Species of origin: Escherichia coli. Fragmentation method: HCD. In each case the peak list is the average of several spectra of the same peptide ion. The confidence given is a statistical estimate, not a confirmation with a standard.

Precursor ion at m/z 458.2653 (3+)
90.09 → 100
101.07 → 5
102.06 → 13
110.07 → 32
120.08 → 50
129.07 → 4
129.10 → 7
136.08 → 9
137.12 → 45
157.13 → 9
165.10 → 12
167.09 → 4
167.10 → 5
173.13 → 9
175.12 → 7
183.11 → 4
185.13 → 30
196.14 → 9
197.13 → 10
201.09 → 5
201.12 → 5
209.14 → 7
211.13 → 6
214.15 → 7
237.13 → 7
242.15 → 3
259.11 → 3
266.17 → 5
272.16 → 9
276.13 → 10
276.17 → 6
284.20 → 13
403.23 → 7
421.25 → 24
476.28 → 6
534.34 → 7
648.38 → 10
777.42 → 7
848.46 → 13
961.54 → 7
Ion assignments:
185.13: y1
421.25: y3
211.13: y3(2+)
534.34: y4
648.38: y5
777.42: y6
848.46: y7
961.54: y8
266.17: b2-H2O
101.07: immonium Q
102.06: immonium E
110.07: immonium H
120.08: immonium F
What it could be: {"K(+8.01)FQLAENIHVR(+10.01)": 0.99}
Modifications: a heavy SILAC label on K1 and a heavy SILAC label on R11
Calculated monoisotopic mass: 1371.7742 Da
Matched intensity: 39%
Protein: Small heat shock protein IbpA (ibpA, P0C054)
Order taken from the database: K1-Q3, H9-V10